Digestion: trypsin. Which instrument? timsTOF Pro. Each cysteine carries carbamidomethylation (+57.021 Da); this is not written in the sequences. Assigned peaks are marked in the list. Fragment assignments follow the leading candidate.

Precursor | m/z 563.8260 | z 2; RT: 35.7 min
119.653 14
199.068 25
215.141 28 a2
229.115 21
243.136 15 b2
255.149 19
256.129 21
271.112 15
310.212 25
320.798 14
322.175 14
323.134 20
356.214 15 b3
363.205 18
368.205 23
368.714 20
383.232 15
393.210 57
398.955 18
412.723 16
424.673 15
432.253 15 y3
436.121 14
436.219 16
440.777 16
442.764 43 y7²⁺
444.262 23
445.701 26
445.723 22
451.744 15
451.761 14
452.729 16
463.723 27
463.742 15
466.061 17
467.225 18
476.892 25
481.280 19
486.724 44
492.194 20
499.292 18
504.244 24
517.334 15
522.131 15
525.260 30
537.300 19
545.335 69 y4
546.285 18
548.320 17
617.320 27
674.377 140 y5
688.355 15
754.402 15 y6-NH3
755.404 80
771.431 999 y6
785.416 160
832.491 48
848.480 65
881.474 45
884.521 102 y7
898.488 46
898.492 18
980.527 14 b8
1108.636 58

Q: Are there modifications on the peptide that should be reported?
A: No, none.

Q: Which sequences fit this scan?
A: ELLPEIREK
P(correct): 99%
Runners-up: none found

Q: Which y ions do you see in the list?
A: y3, y4, y5, y6 and y7.

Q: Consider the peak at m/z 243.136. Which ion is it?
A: The peak at m/z 243.136 is assigned to b2, which represents the first 2 residues (EL), charge 1+.

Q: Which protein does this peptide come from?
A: Nuclear autoantigenic sperm protein (NASP, Q2T9P4), residues 633 to 641.